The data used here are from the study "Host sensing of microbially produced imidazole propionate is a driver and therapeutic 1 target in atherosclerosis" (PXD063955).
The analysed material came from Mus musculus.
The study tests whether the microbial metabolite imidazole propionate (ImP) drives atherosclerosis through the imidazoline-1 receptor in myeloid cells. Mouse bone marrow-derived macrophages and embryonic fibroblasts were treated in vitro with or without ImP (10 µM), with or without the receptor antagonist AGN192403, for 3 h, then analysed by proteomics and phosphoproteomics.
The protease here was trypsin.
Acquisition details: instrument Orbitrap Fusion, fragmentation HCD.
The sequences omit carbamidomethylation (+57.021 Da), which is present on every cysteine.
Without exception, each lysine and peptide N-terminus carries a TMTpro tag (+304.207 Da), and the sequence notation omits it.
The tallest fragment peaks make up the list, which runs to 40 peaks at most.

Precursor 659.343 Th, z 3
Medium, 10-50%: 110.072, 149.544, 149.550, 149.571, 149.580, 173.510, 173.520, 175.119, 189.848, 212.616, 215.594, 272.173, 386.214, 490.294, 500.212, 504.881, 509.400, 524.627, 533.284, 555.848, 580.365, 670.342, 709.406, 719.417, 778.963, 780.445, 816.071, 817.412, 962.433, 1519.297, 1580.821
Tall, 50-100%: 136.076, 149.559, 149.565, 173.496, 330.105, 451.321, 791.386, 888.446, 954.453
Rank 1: GQGEDYIEAEEK
Estimated confidence: confident
Modified residues: only the fixed ones
Theoretical neutral mass: 1975.0031 Da
Backbone bonds with an ion: 7 of 11
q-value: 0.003
Organism: Mus musculus
Precursor neutral mass: 1975.007 Da
Residues the ladder does not order: G1-Q2, G3-D5, I7-E8
Matched peaks:
imm Y	136.076
y1	451.321
b2	490.294
y2	580.365
y3	709.406
y4	780.445
b5	791.386
b6	954.453